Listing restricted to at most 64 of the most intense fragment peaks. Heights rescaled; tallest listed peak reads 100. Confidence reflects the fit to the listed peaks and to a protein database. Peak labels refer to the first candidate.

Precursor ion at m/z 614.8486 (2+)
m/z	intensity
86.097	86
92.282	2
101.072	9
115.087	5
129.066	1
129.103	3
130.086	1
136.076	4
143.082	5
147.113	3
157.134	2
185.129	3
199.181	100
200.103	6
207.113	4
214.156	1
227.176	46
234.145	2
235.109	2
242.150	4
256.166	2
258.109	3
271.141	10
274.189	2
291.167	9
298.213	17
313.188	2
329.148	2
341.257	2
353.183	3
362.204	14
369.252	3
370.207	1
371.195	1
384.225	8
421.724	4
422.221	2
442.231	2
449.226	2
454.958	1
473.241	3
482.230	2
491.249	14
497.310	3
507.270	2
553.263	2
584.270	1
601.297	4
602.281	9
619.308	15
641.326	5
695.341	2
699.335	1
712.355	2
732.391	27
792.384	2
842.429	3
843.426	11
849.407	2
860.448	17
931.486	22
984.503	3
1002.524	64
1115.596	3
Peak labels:
Imm-L/I: 86.097
Imm-Q: 101.072
internal-AA-CO: 115.087
internal-AG: 129.066
y1-H2O: 129.103
y1-NH3: 130.086
internal-AA: 143.082
y1: 147.113
internal-IA-CO: 157.134
internal-IA: 185.129
a2: 199.181
internal-AQ: 200.103
internal-QL-CO: 214.156
b2: 227.176
y2: 234.145
internal-QL: 242.150
internal-IAA: 256.166
internal-QE: 258.109
internal-AAQ: 271.141
y3: 291.167
b3: 298.213
internal-AQL: 313.188
internal-QEA: 329.148
a4: 341.257
internal-LQE-H2O: 353.183
y4: 362.204
b4: 369.252
internal-QLQ: 370.207
internal-LQE: 371.195
internal-IAAQ: 384.225
y8-H2O(2+): 421.724
internal-LQEA: 442.231
y5-H2O: 473.241
y5: 491.249
b5: 497.310
y6-H2O: 601.297
y6-NH3: 602.281
y6: 619.308
y7: 732.391
y8-NH3: 843.426
y8: 860.448
y9: 931.486
y10: 1002.524
Candidates, best first:
- LIAAQLQEAGSK	secure, 99%
Formula: C53H93N15O18 | Monoisotopic mass: 1227.6823 Da | Share of listed intensity explained: 92% | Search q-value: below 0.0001

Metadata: The sample is from Fusarium graminearum. The sample: extract: stress granule-enriched fraction. Protease for the digest: trypsin. Run on Q Exactive.